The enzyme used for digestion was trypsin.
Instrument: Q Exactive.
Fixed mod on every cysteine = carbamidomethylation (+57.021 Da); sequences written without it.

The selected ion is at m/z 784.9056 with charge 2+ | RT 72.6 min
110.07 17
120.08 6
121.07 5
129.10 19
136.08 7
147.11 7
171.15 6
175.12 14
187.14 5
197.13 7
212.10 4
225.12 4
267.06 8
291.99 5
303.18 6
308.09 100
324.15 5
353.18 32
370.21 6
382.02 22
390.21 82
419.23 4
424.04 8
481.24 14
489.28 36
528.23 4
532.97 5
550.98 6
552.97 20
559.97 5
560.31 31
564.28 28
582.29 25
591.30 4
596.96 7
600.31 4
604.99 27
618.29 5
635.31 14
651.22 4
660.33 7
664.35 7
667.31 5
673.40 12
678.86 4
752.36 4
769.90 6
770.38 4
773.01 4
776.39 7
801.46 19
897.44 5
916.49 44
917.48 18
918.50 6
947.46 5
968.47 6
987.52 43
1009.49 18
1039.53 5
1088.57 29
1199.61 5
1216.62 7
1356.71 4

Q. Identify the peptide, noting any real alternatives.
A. (-17.03)-QLQQTADQLAVSQR, secure, 99%

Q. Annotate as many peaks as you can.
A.
m/z 390.21: y3
m/z 916.49: y8
m/z 987.52: y9
m/z 489.28: y4
m/z 353.18: b3
m/z 560.31: y5
m/z 1088.57: y10
m/z 564.28: b5-H2O
m/z 582.29: b5
m/z 801.46: y7
m/z 1009.49: b9
m/z 481.24: b4
m/z 635.31: b6-H2O
m/z 175.12: y1
m/z 673.40: y6
m/z 197.13: a2
m/z 1216.62: y11
m/z 776.39: prec-NH3^2+
m/z 370.21: int(LQQ)
m/z 303.18: y2
m/z 1199.61: y11-NH3
m/z 225.12: b2

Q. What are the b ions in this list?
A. b2, b3, b4, b5 and b9.